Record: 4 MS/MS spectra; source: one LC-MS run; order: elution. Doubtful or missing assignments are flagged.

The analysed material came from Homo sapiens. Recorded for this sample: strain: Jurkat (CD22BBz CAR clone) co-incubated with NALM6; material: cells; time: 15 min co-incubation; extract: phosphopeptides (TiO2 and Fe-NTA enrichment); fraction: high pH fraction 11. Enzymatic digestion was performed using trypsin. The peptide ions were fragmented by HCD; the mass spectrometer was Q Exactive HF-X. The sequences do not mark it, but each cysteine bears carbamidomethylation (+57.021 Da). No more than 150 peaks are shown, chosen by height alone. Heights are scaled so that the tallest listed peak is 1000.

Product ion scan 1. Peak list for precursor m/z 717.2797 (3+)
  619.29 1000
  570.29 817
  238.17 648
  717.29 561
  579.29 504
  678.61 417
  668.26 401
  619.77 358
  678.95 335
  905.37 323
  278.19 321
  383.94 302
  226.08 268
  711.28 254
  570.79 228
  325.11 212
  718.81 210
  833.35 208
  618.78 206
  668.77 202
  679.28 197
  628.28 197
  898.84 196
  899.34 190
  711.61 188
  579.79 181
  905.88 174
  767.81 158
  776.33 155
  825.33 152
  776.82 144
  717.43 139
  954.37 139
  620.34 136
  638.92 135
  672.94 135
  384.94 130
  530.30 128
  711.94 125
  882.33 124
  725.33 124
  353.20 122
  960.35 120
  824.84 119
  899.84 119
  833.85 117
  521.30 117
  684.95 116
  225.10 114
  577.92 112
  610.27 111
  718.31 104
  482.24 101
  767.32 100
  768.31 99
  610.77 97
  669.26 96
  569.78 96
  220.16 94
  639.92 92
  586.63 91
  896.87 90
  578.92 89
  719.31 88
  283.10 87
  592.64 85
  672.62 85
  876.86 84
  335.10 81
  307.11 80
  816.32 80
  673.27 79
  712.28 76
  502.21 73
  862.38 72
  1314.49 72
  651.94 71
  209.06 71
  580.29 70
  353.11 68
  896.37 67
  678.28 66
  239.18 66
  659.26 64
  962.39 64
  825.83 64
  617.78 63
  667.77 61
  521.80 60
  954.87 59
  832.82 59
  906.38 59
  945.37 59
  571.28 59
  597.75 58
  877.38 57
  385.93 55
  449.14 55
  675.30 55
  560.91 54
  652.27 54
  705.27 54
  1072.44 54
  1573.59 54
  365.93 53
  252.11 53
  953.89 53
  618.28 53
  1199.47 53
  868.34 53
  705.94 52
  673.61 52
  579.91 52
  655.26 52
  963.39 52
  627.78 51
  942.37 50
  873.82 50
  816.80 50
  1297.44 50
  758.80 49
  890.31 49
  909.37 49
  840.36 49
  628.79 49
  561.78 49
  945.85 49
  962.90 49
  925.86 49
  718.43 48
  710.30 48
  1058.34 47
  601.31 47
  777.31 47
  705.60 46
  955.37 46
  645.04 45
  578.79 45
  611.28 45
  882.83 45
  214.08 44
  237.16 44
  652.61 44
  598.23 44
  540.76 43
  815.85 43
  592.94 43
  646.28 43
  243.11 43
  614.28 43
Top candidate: QNGSNDSDR(+6.02)YS(+79.97)DNEEDSK(+4.03) - 95%
Mods: a heavy SILAC label on R9, phosphorylation on S11 and a SILAC label on K18
Elemental formula: C72[13C]6H115[2H]4N26O43P
Share of listed intensity explained: 28%
Cleavages seen: 10 of 17
Taxon: Homo sapiens
Residues the ladder does not order: Q1-N2, S7-S11, N13-E14, S17-K18
Peak annotations:
220.16: y2-H2O
225.10: b2-H2O
226.08: b2-NH3
238.17: y2
239.18: y2 M+1
243.11: b2
283.10: b3-NH3
353.20: y3
482.24: y4
598.23: b6-H2O
617.78: y10-H3PO4^2+
618.28: y10-H3PO4^2+ M+1
675.30: y11-H3PO4^2+
711.28: precursor-H2O^3+
711.61: precursor-H2O^3+ M+1
711.94: precursor-H2O^3+ M+2
725.33: y6
758.80: y12-H2O^2+
767.81: y12^2+
768.31: y12^2+ M+1
776.33: y13-H3PO4^2+
816.32: y13-H2O^2+
816.80: y13-NH3^2+
825.33: y13^2+
825.83: y13^2+ M+1
833.35: y14-H3PO4^2+
833.85: y14-H3PO4^2+ M+1
840.36: y7
873.82: y14-NH3^2+
876.86: y15-H3PO4^2+
882.33: y14^2+
882.83: y14^2+ M+1
890.31: b15-H2O^2+
905.37: y16-H3PO4^2+
905.88: y16-H3PO4^2+ M+1
906.38: y16-H3PO4^2+ M+2
909.37: y8-H3PO4
925.86: y15^2+
945.37: y16-H2O^2+
945.85: y16-NH3^2+
954.37: y16^2+
954.87: y16^2+ M+1
955.37: y16^2+ M+2
962.39: b9-H2O
963.39: b9-H2O M+1
1072.44: y9-H3PO4

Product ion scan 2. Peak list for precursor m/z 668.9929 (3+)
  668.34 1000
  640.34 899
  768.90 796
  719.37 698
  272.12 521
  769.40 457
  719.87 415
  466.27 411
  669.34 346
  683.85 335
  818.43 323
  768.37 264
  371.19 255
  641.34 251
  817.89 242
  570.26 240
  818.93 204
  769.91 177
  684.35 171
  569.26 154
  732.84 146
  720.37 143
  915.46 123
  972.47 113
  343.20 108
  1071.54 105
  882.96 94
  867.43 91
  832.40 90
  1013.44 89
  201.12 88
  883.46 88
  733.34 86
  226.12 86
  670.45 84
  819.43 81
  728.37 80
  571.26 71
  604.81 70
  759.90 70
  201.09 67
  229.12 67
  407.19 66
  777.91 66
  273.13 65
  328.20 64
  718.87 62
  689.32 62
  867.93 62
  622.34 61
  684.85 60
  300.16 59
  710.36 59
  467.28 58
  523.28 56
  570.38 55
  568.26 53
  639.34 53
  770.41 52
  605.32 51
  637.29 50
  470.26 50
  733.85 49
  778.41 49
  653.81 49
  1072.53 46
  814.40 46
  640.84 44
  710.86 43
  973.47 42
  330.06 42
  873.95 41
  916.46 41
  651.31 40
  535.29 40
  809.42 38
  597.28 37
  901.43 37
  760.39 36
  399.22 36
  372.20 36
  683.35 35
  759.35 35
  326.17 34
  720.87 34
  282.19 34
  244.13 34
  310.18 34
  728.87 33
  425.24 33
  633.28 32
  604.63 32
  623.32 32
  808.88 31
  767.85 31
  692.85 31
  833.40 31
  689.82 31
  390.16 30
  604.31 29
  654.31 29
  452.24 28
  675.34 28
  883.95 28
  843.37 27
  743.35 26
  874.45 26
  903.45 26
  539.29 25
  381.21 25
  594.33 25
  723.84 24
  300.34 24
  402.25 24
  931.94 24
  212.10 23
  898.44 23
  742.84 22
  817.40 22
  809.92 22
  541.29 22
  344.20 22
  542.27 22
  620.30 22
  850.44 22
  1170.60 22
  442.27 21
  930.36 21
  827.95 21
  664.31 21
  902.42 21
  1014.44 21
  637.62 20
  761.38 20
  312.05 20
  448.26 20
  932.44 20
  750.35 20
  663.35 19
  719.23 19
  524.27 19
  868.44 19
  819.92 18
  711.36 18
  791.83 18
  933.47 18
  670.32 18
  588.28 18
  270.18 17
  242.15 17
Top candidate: AAEVVASAMR(+6.02)PGPES(+79.97)PSTR(+6.02) - 99%
Mods: a heavy SILAC label on R10, phosphorylation on S15 and a heavy SILAC label on R19
Elemental formula: C67[13C]12H134N25O31PS
Share of listed intensity explained: 59%
Cleavages seen: 13 of 18
Taxon: Homo sapiens
Residues the ladder does not order: P11-P13, P16-S17, T18-R19
Peak annotations:
201.09: internal AE
201.12: internal EV-CO
229.12: internal EV
244.13: a3
270.18: internal VVA
272.12: b3
273.13: b3 M+1
282.19: y2
300.16: internal AEV
343.20: a4
344.20: a4 M+1
371.19: b4
372.20: b4 M+1
448.26: y4-H2O
452.24: internal SAMR(+6.02)
466.27: y4
467.28: y4 M+1
470.26: b5
535.29: y5-H3PO4
539.29: y10-H3PO4^2+
588.28: y10^2+
604.81: y11-H3PO4^2+
605.32: y11-H3PO4^2+ M+1
622.34: b13^2+
633.28: y5
640.34: y12-H3PO4^2+
640.84: y12-H3PO4^2+ M+1
653.81: y11^2+
654.31: y11^2+ M+1
683.85: y13-H3PO4^2+
684.35: y13-H3PO4^2+ M+1
684.85: y13-H3PO4^2+ M+2
689.32: y12^2+
689.82: y12^2+ M+1
719.37: y14-H3PO4^2+
719.87: y14-H3PO4^2+ M+1
720.37: y14-H3PO4^2+ M+2
720.87: y14-H3PO4^2+ M+3
723.84: y13-H2O^2+
732.84: y13^2+
733.34: y13^2+ M+1
733.85: y13^2+ M+2
759.35: y14-H2O^2+
761.38: y7-H3PO4
768.37: y14^2+
768.90: y15-H3PO4^2+
769.40: y15-H3PO4^2+ M+1
769.91: y15-H3PO4^2+ M+2
770.41: y15-H3PO4^2+ M+3
808.88: y15-H2O^2+
817.89: y15^2+
867.43: y16^2+
867.93: y16^2+ M+1
868.44: y16^2+ M+2
882.96: y17-H3PO4^2+
883.46: y17-H3PO4^2+ M+1
915.46: y9-H3PO4
931.94: y17^2+
1013.44: y9
1014.44: y9 M+1

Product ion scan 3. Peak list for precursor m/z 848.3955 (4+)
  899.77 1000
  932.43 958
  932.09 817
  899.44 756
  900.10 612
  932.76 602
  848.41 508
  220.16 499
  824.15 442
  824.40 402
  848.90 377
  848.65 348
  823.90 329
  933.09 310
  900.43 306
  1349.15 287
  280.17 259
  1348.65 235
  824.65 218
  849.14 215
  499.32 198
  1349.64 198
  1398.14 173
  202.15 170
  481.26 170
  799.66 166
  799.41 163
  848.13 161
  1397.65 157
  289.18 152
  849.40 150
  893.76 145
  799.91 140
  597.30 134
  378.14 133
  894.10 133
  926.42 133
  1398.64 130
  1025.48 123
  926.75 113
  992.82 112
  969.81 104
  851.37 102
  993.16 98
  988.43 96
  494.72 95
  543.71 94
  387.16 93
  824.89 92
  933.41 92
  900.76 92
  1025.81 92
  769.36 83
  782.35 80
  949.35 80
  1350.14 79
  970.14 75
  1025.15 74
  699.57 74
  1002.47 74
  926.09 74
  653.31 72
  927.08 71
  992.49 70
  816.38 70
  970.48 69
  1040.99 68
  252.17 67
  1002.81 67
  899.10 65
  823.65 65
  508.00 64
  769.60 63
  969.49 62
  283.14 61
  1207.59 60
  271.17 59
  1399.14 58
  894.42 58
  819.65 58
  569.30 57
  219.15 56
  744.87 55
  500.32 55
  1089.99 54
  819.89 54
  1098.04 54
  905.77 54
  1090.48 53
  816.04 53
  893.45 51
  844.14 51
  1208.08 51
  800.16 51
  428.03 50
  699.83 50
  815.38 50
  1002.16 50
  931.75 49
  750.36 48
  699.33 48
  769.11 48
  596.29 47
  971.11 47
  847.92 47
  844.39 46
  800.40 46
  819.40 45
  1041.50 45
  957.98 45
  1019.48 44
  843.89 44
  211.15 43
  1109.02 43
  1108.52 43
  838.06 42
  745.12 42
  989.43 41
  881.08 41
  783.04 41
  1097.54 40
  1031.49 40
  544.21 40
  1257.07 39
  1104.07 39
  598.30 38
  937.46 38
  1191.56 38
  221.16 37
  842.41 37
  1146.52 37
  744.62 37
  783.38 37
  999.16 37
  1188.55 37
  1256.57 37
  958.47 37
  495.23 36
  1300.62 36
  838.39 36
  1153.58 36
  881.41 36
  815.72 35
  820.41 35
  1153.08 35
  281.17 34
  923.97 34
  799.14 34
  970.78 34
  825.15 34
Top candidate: SK(+4.03)S(+79.97)PIPGQGYLGTER(+6.02)PSSVSSVHS(+79.97)EGDYHR(+6.02) - 75%; S(+79.97)K(+4.03)SPIPGQGYLGTER(+6.02)PSSVSSVHS(+79.97)EGDYHR(+6.02) - 10%
Taxon: Homo sapiens
Peak annotations (best match):
202.15: b2-H2O
211.15: internal PI
220.16: b2
221.16: b2 M+1
283.14: internal PGQ
289.18: b3-H3PO4
378.14: internal S(+79.97)PI
387.16: b3
481.26: y3
494.72: y8-H3PO4^2+
495.23: y8-H3PO4^2+ M+1
499.32: b5-H3PO4
500.32: b5-H3PO4 M+1
543.71: y8^2+
544.21: y8^2+ M+1
569.30: a5
596.29: y4
597.30: b5
598.30: b5 M+1
653.31: y5
750.36: b14^2+
782.35: y6
823.90: precursor-H3PO4^4+
824.15: precursor-H3PO4^4+ M+1
824.40: precursor-H3PO4^4+ M+2
824.65: precursor-H3PO4^4+ M+3
838.06: y22^3+
838.39: y22^3+ M+1
843.89: precursor-H2O^4+
844.14: precursor-NH3^4+
844.39: precursor-NH3^4+ M+1
851.37: y7-H3PO4
932.09: y25^3+
932.43: y25^3+ M+1
932.76: y25^3+ M+2
933.09: y25^3+ M+3
949.35: y7
957.98: b18-H2O^2+
970.78: b27^3+
988.43: y8-H3PO4
989.43: y8-H3PO4 M+1
1040.99: y19-H3PO4^2+
1041.50: y19-H3PO4^2+ M+1
1089.99: y19^2+
1097.54: y20-H3PO4^2+
1098.04: y20-H3PO4^2+ M+1
1104.07: b22-H3PO4^2+
1146.52: y20^2+
1153.08: b22^2+
1153.58: b22^2+ M+1
1207.59: y22-H3PO4^2+
1208.08: y22-H3PO4^2+ M+1
1256.57: y22^2+
1257.07: y22^2+ M+1
1348.65: y25-H3PO4^2+
1349.15: y25-H3PO4^2+ M+1
1349.64: y25-H3PO4^2+ M+2
1350.14: y25-H3PO4^2+ M+3
1397.65: y25^2+
1398.14: y25^2+ M+1
1398.64: y25^2+ M+2
1399.14: y25^2+ M+3

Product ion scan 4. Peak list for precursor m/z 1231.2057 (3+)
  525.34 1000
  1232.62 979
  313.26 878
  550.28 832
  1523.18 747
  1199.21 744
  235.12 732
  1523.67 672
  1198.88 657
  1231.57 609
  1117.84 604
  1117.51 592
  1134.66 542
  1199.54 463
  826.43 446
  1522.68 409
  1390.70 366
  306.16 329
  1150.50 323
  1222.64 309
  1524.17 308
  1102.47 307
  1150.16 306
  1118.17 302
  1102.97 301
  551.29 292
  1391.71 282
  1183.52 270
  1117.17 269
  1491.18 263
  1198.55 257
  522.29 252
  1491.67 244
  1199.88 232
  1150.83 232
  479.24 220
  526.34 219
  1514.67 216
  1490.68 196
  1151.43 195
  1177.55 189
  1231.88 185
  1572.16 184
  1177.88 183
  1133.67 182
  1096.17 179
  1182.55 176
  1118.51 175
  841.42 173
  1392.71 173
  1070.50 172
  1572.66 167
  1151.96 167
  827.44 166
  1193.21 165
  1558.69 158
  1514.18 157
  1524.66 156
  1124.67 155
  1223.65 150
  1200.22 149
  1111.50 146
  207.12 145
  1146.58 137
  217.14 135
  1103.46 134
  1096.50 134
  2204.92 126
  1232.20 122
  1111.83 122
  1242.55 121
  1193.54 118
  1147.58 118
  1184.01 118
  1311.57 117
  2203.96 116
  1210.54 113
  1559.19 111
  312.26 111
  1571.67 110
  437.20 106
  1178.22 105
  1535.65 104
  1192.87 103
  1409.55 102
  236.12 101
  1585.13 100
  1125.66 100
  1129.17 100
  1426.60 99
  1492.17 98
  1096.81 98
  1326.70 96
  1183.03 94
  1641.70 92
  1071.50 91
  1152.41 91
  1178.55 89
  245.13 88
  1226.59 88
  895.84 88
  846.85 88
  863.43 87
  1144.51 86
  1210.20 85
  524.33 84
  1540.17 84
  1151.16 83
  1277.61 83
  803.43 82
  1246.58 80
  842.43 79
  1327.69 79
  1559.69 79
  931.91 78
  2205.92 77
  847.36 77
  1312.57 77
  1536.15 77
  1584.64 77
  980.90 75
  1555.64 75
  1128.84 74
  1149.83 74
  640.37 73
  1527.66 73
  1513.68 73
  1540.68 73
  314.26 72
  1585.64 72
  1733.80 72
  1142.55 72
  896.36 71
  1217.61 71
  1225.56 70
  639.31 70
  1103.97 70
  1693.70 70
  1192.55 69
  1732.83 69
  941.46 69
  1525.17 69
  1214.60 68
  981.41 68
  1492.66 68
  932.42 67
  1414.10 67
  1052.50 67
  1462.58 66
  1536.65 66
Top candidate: MLPHAPGVQM(+15.99)QAIPEDAVHEDS(+79.97)GDEDGEDPDK(+4.03)R(+6.02) - 99%
Mods: oxidation on M10, phosphorylation on S22, a SILAC label on K32 and a heavy SILAC label on R33
Elemental formula: C142[13C]6H226[2H]4N43O61PS2
Share of listed intensity explained: 49%
Cleavages seen: 16 of 32
Taxon: Homo sapiens
Residues the ladder does not order: M1-L2, P3-H4, P6-V8, Q9-A12, P14-D16, A17-V18, H19-D21, G23-D24, G27-E28, P30-D31, K32-R33
Peak annotations:
207.12: internal PH-CO
217.14: a2
235.12: internal PH
236.12: internal PH M+1
245.13: b2
306.16: internal PHA
313.26: y2
314.26: y2 M+1
479.24: b4
522.29: a5
525.34: y4
526.34: y4 M+1
550.28: b5
551.29: b5 M+1
639.31: b12^2+
640.37: y5
803.43: b8
826.43: y7
827.44: y7 M+1
846.85: y15-H3PO4^2+
847.36: y15-H3PO4^2+ M+1
895.84: y15^2+
931.91: y17-H3PO4^2+
932.42: y17-H3PO4^2+ M+1
941.46: y8
980.90: y17^2+
981.41: y17^2+ M+1
1052.50: y9-H2O
1070.50: y9
1071.50: y9 M+1
1102.47: y20-H3PO4^2+
1102.97: y20-H3PO4^2+ M+1
1103.46: y20-H3PO4^2+ M+2
1103.97: y20-H3PO4^2+ M+3
1149.83: y31^3+
1198.55: precursor-H3PO4^3+
1198.88: precursor-H3PO4^3+ M+1
1199.21: precursor-H3PO4^3+ M+2
1199.54: precursor-H3PO4^3+ M+3
1242.55: y11
1277.61: b12
1311.57: b24^2+
1326.70: b13-CH4SO
1390.70: b13
1391.71: b13 M+1
1392.71: b13 M+2
1409.55: y12
1426.60: y13-H3PO4
1522.68: y28-H3PO4^2+
1523.18: y28-H3PO4^2+ M+1
1523.67: y28-H3PO4^2+ M+2
1524.17: y28-H3PO4^2+ M+3
1555.64: y14-H3PO4
1571.67: y28^2+
1572.16: y28^2+ M+1
1572.66: y28^2+ M+2
2203.96: y20-H3PO4